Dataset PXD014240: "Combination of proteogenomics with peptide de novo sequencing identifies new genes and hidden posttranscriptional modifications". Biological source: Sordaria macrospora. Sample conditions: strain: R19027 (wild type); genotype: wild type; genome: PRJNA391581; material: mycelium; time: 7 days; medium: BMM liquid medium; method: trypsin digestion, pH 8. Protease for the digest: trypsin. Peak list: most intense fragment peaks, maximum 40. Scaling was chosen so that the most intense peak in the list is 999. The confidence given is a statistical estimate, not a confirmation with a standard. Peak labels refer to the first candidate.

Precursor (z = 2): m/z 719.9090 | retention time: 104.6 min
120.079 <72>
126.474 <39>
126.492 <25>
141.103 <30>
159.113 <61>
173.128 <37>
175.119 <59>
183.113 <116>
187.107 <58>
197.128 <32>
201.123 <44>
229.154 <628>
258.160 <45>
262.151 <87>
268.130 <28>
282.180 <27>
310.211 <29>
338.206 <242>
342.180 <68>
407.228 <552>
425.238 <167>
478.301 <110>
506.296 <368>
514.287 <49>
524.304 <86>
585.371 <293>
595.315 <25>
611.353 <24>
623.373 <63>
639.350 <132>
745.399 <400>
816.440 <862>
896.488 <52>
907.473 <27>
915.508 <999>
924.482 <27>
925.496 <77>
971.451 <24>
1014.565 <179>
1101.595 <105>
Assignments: {"175.12": "y1 +R", "262.15": "y2 +S", "585.37": "y5 +PLL", "745.40": "y6 +C(cam)", "816.44": "y7 +A", "915.51": "y8 +V", "1014.57": "y9 +V", "1101.60": "y10 +S", "338.21": "b3 +(pyro)-QIL", "425.24": "b4 +S", "524.30": "b5 +V", "623.37": "b6 +V", "407.23": "b4-H2O", "506.30": "b5-H2O", "197.13": "a2", "310.21": "a3", "159.11": "int SV-CO", "173.13": "int LS-CO", "183.11": "int LS-H2O", "187.11": "int SV", "201.12": "int LS"}
Candidate: (pyro)-QILSVVAC(cam)PLLSR (0.99)
Formula: C64H111N17O18S; Mass error: +1.4 ppm; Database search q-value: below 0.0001; Protein match: 3'(2'),5'-bisphosphate nucleotidase (SMACR_04112, A0A8S8ZIN2); Protein positions: 180-192; Species: Sordaria macrospora; Precursor neutral mass: 1437.803 Da; Residues the ladder does not order: Q1-L3, P9-L11